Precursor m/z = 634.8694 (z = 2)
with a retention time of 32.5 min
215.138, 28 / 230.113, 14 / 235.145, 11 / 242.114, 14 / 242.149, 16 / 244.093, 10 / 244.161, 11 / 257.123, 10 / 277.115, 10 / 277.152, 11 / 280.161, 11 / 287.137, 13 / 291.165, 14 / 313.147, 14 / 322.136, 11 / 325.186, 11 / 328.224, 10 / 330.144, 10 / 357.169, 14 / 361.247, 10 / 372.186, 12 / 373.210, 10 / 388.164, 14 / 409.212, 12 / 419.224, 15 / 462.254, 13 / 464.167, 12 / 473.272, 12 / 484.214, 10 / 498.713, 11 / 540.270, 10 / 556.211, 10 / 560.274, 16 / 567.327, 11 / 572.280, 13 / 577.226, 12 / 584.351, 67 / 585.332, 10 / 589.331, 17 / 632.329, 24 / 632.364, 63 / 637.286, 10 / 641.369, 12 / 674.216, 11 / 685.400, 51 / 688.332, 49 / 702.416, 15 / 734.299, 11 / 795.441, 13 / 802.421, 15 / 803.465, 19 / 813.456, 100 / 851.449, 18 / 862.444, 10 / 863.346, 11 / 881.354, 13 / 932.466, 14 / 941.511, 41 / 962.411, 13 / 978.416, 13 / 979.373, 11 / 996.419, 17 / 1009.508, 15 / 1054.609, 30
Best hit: TILQQTPLQAR
Certainty: confident, 99%
Mods: none | Matched intensity: 32% | Bonds covered: 5 of 10 | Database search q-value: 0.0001 | Precursor neutral mass: 1267.724 Da | Residues whose order the peaks leave open: T1-I2, P7-R11
Peak assignments:
| m/z | ion |
|---|---|
| 813.456 | y7+ |
| 941.511 | y8+ +Q |
| 1054.609 | y9+ +L |
| 215.138 | b2+ +TI |
| 328.224 | b3+ +L |
| 584.351 | b5+ +QQ |
| 685.400 | b6+ +T |
| 567.327 | y5-NH3+ |
| 795.441 | y7-H2O+ |
| 462.254 | y8-H2O++ |

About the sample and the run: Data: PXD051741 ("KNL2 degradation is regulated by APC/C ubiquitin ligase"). Taxonomy: Arabidopsis thaliana. The protease here was trypsin. What were the spectra measured on? maXis.